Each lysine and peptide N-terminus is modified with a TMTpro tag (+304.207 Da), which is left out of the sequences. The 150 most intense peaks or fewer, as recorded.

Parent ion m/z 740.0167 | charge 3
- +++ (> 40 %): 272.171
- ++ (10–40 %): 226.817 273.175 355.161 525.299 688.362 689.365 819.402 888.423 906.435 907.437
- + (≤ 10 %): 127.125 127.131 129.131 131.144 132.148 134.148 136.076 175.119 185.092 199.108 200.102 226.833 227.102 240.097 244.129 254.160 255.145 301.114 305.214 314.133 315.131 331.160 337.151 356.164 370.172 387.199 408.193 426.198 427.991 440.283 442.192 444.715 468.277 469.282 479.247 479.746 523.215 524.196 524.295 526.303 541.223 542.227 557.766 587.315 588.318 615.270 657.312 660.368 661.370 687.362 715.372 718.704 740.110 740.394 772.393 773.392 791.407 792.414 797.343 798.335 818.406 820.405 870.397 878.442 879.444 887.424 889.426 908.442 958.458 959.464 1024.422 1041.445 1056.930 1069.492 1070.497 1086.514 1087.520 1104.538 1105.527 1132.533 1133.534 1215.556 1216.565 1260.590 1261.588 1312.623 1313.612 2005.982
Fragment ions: 127.125 tag reporter | 127.131 tag reporter | 129.131 tag reporter | 131.144 tag reporter | 132.148 tag reporter | 134.148 tag reporter | 136.076 immonium Y | 175.119 y1+ | 185.092 internal SP | 199.108 internal PE-CO | 200.102 internal QA | 227.102 internal PE | 254.160 y2-H2O+ | 255.145 y2-NH3+ | 272.171 y2+ | 273.175 y2+ isotope | 301.114 internal DGQ | 305.214 tag ion | 314.133 internal SPE | 315.131 internal QAD | 337.151 internal PEQ-H2O | 355.161 internal PEQ | 356.164 internal PEQ isotope | 370.172 y3-NH3+ | 387.199 y3+ | 426.198 internal PEQA | 440.283 a1+ | 442.192 internal SPEQ | 468.277 b1+ | 469.282 b1+ isotope | 525.299 b2+ | 526.303 b2+ isotope | 541.223 internal PEQAD | 542.227 internal PEQAD isotope | 587.315 y5+ | 588.318 y5+ isotope | 660.368 a3+ | 661.370 a3+ isotope | 688.362 b3+ | 689.365 b3+ isotope | 715.372 y6+ | 772.393 y7+ | 773.392 y7+ isotope | 791.407 a4+ | 792.414 a4+ isotope | 819.402 b4+ | 820.405 b4+ isotope | 870.397 y8-NH3+ | 878.442 a5+ | 879.444 a5+ isotope | 887.424 y8+ | 888.423 b5-H2O+ | 889.426 b5-H2O+ isotope | 906.435 b5+ | 907.437 b5+ isotope | 908.442 b5+ 2nd isotope | 958.458 y9+ | 959.464 y9+ isotope | 1069.492 y10-NH3+ | 1070.497 y10-NH3+ isotope | 1086.514 y10+ | 1087.520 y10+ isotope | 1104.538 a7+ | 1132.533 b7+ | 1133.534 b7+ isotope | 1215.556 y11+ | 1216.565 y11+ isotope | 1260.590 b8+ | 1261.588 b8+ isotope | 1312.623 y12+ | 1313.612 b9-H2O+
Assignment: YGYMSPEQADGQSIDPR
Match confidence: high, 99%
PTMs: only the fixed ones; Formula: C89[13C]7H145N23[15N]2O33S; Theoretical neutral mass: 2217.0333 Da; Mass error: -2.3 ppm; Bonds covered: 15 of 16; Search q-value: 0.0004; From protein: Pkn protein (pkn, Q6MIK7); Protein's organism: Bdellovibrio bacteriovorus; Residues whose order the peaks leave open: S13-I14

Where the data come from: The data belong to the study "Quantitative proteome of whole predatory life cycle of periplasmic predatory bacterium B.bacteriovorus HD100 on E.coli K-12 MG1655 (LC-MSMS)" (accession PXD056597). organism=Bdellovibrio bacteriovorus HD100. Conditions of this sample: strain: HD100 and K-12 MG1655; material: cell pellet; genotype: wild type; medium: Ca/HEPES buffer. Peptides were generated by digestion with trypsin. Mass spectrometer used: Orbitrap Fusion Lumos.